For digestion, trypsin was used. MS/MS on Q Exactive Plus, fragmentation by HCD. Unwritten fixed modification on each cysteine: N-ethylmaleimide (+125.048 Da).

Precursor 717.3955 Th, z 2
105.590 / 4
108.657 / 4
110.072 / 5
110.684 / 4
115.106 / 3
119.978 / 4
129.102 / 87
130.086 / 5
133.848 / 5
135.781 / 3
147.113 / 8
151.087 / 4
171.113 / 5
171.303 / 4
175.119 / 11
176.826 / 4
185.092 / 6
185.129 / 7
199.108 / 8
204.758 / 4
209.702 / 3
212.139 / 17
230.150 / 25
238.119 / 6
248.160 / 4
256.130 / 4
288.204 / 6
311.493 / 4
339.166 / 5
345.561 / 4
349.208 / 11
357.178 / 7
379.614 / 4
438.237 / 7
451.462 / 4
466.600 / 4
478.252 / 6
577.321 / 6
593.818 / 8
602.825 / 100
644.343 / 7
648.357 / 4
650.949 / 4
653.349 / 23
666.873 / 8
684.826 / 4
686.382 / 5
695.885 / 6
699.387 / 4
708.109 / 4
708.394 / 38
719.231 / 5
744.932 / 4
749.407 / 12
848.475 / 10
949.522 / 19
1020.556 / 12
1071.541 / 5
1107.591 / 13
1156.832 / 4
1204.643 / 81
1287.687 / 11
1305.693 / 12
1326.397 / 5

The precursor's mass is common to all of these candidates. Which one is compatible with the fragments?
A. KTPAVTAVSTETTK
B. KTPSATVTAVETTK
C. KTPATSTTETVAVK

Candidate B, KTPSATVTAVETTK. Matched b and y ion counts: 13 for A, 19 for B and 10 for C.

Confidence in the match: almost certain
Peaks accounted for: {"y1-H2O": 129.102, "y1-NH3": 130.086, "y1": 147.113, "int. AV": 171.113, "int. PS": 185.092, "int. TP": 199.108, "b2-H2O": 212.139, "b2": 230.150, "int. PSA-H2O": 238.119, "y2": 248.160, "int. PSA": 256.130, "y3": 349.208, "int. TPSA": 357.178, "y4": 478.252, "y5": 577.321, "b12++": 593.818, "y12++": 602.825, "b13++": 644.343, "y6": 648.357, "y13++": 653.349, "parent-H2O++": 708.394, "y7": 749.407, "y8": 848.475, "y9": 949.522, "y10": 1020.556, "y11": 1107.591, "y12": 1204.643, "b13": 1287.687, "y13": 1305.693}